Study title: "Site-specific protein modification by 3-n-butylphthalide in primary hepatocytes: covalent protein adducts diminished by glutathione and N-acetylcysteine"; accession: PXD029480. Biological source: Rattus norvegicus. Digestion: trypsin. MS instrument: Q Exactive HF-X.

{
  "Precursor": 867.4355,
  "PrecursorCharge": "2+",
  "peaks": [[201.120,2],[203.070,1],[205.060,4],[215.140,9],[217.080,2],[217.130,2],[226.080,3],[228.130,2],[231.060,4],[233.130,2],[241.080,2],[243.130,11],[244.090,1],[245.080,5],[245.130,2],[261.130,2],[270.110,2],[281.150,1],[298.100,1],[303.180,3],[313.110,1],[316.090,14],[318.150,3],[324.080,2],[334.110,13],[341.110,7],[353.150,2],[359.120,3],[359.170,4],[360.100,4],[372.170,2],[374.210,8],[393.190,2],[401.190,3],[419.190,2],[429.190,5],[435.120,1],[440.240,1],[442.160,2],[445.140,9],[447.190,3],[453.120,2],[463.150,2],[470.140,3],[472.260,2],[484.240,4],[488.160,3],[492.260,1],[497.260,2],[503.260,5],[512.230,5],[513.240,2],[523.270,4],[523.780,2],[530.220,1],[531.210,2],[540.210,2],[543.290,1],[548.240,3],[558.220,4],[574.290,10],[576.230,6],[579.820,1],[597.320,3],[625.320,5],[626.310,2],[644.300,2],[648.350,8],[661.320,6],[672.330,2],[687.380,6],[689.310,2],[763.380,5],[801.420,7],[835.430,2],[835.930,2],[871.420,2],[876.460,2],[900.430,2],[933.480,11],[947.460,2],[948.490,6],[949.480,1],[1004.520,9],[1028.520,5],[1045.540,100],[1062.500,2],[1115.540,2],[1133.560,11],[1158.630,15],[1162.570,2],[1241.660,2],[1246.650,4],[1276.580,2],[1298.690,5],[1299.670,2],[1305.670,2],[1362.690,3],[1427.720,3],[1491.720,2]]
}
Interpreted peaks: 215.140: a2, 243.130: b2, 245.130: internal-PF, 303.180: y2, 318.150: internal-GM[Oxidation]L, 359.170: internal-PFN, 372.170: b3, 374.210: y3, 429.190: b4, 447.190: internal-EGM[Oxidation]L, 463.150: internal-EEGM[Oxidation], 503.260: y4, 512.230: b5-CH4SO, 523.270: y9++, 543.290: internal-PFNLA, 548.240: a5, 558.220: b5-H2O, 574.290: y5, 576.230: b5, 579.820: y10++, 625.320: b6-CH4SO, 661.320: a6, 672.330: internal-PFNLAE, 687.380: y6, 689.310: b6, 801.420: y7, 835.430: prec-CH4SO++, 835.930: prec-CH4SO++ isotope, 948.490: y8, 1028.520: y9-NH3, 1045.540: y9, 1158.630: y10, 1241.660: y11-CH4SO, 1298.690: y12-CH4SO, 1305.670: y11, 1362.690: y12, 1427.720: y13-CH4SO, 1491.720: y13
Plausible peptides: {"LEEGM[Oxidation]LPFNLAEAQR": "fairly confident, 90%"}
Error: +6.4 ppm
Backbone bonds with an ion: 12 of 14
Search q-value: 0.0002
Protein match: Electrogenic aspartate/glutamate antiporter SLC25A13, mitochondrial (Slc25a13, F1LZW6)
Taxon: Rattus norvegicus
Neutral mass: 1732.856 Da
Cleavage: one end was not made by the enzyme